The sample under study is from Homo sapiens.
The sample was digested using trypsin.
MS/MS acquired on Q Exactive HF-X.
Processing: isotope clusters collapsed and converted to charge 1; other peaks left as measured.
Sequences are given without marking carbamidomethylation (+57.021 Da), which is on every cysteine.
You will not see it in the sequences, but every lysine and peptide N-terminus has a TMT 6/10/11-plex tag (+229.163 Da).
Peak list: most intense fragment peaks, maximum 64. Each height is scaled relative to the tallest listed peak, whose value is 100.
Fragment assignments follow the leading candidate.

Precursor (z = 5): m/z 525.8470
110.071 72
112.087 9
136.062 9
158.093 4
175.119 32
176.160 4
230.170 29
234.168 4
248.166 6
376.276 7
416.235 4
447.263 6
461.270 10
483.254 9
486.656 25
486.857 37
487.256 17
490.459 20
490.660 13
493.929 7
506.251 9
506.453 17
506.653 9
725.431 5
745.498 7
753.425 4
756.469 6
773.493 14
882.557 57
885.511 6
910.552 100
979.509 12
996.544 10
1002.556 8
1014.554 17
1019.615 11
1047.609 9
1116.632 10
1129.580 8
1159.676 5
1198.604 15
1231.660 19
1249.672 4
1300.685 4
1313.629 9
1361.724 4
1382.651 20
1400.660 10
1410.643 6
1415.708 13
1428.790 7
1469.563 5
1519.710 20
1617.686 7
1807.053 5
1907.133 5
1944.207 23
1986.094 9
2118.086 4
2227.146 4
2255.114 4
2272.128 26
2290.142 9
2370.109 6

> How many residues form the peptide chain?
Its length is 15 residues.

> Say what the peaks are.
mz,ion
175.12,y1 +R
756.47,y4 +KSH
885.51,y5 +E
1014.55,y6 +E
1129.58,y7 +D
416.24,b2 +GE
773.49,b3 +K
910.55,b4 +H
1047.61,b5 +H
158.09,y1-NH3
996.54,y6-H2O
1198.60,y8-H3PO4
1313.63,y9-H3PO4
1617.69,y11-H3PO4
447.26,b4-NH3++
1116.63,b6-H3PO4
1231.66,b7-H3PO4
745.50,a3
882.56,a4
1019.62,a5
506.25,p-H3PO4^5
110.07,imm H
112.09,imm R-NH3
230.17,whole tag
506.45,p-H3PO4^5 13C
506.65,p-H3PO4^5 13C2

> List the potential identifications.
* GEKHHS[Phospho]DS[Phospho]DEEKSHR: firm, 99%

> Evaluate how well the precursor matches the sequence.
m/z (calc) = 525.8471; error = -0.1 ppm.

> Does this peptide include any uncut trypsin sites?
Total missed: 2 (after K3 and K12).

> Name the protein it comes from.
Zinc finger CCCH domain-containing protein 4 (ZC3H4, Q9UPT8), residues 87 to 101.